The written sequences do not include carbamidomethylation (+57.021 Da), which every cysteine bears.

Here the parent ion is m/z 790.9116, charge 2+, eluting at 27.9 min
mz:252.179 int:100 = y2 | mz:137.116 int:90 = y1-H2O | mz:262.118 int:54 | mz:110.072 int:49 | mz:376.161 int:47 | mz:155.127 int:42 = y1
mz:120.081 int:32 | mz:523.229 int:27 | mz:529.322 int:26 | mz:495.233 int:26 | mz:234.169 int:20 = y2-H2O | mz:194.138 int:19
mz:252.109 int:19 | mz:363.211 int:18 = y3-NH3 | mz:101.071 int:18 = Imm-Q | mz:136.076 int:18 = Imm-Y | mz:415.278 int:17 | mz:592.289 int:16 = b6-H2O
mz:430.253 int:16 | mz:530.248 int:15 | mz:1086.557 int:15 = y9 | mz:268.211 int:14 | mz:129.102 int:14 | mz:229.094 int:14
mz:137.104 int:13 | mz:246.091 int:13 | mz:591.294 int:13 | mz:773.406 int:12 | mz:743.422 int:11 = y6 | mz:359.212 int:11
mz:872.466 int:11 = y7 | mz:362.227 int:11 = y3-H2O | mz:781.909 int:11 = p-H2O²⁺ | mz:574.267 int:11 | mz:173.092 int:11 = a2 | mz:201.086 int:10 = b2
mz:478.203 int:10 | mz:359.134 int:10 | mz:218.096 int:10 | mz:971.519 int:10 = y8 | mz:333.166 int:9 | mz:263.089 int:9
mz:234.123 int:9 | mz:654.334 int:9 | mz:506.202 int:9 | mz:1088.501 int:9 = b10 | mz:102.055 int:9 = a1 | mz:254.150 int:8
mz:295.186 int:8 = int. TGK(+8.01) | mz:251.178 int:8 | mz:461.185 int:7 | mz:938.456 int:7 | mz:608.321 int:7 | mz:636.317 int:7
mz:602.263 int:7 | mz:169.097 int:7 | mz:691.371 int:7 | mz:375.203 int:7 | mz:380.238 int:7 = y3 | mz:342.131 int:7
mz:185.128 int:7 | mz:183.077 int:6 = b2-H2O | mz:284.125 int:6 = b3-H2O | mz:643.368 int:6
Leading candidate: EATGK(+8.01)DVESYLQPK(+8.01)
Confidence in the match: confident, 99%
Mods: a heavy SILAC label on K5 and a heavy SILAC label on K14 | Calculated monoisotopic mass: 1579.8065 Da | Error: +1.4 ppm | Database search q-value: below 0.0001 | Protein match: PIN2/TERF1-interacting telomerase inhibitor 1 (PINX1, Q96BK5) | Protein's organism: Homo sapiens | Neutral mass: 1579.809 Da | Residues the ladder does not order: E1-A2, T3-K5, S9-Y10

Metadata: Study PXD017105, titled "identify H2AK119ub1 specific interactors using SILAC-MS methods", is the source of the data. The sample was prepared from Homo sapiens. Sample conditions: strain: HEK293T; material: nuclear extract pull-down; extract: mononucleosome pull-down, in-gel digest; bait: H2AK119ub1 mononucleosome and unmodified H2A mononucleosome mixed. Digestion of the proteins employed trypsin. Spectra were acquired by HCD fragmentation; the instrument was Q Exactive.